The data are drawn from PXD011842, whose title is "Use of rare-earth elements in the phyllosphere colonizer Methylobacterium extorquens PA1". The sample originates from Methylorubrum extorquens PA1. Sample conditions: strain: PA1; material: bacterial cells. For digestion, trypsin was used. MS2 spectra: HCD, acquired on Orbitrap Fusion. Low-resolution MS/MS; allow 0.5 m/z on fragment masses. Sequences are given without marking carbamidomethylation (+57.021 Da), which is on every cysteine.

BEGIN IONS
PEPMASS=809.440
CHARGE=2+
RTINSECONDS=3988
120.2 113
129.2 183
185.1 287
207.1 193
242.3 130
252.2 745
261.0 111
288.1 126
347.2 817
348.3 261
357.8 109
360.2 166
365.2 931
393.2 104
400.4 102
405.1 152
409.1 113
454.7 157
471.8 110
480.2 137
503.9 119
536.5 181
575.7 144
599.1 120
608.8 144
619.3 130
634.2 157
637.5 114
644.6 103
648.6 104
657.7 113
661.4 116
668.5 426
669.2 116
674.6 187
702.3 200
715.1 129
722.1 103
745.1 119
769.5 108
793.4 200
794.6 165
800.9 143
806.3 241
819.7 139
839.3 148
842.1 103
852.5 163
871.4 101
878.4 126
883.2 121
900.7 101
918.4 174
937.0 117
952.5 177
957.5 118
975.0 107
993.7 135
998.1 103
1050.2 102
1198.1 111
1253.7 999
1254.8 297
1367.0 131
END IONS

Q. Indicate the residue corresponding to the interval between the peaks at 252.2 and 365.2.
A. The interval measures 113.0 and matches leucine or isoleucine (L/I), residue mass 113.1.

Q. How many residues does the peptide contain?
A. The peptide has 14 residues.

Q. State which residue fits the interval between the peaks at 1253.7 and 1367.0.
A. With a residue mass of 113.1, leucine or isoleucine (L/I) matches the gap of 113.3.

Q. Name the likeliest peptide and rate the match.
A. HNIPFLATLMAHPR
Match probability: 99%

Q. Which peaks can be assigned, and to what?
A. 120.2 imm. F | 252.2 b2 | 347.2 b3-H2O | 365.2 b3 | 409.1 y3 | 480.2 y4 | 793.4 b7 | 878.4 y8-H2O | 1253.7 y11 | 1254.8 y11 isotope | 1367.0 y12

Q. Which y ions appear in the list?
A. y3, y4, y11 and y12.

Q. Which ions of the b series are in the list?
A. b2, b3 and b7.

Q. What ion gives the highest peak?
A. The peak at m/z 1253.7 is the ion y11, which here means the last 11 residues (PFLATLMAHPR), charge 1+.